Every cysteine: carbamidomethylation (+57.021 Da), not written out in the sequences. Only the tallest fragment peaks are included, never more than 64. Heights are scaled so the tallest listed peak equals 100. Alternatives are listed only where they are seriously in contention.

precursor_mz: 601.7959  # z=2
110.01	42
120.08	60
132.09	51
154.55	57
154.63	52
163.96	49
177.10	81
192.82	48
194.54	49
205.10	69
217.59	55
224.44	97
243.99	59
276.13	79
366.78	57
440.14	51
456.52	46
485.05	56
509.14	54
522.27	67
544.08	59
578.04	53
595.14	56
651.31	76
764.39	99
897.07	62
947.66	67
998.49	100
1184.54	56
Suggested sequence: GFAYIEFAER, probability 99%
Precursor mass error: +0.4 ppm
Intensity explained: 35%
Source protein: Polyadenylate-binding protein 2 (PABPN1, A0ABQ8TNF7)
Protein's organism: Periplaneta americana
Residues whose order the peaks leave open: G1-F2, F7-R10
What each peak is:
- 120.08: imm F
- 177.10: a2
- 205.10: b2
- 276.13: b3
- 522.27: y4
- 651.31: y5
- 764.39: y6
- 998.49: y8

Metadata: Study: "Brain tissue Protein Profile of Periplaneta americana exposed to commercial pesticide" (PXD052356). The sample originates from Periplaneta americana. The protease used was trypsin. Tandem mass spectra were obtained on Q Exactive by means of HCD fragmentation.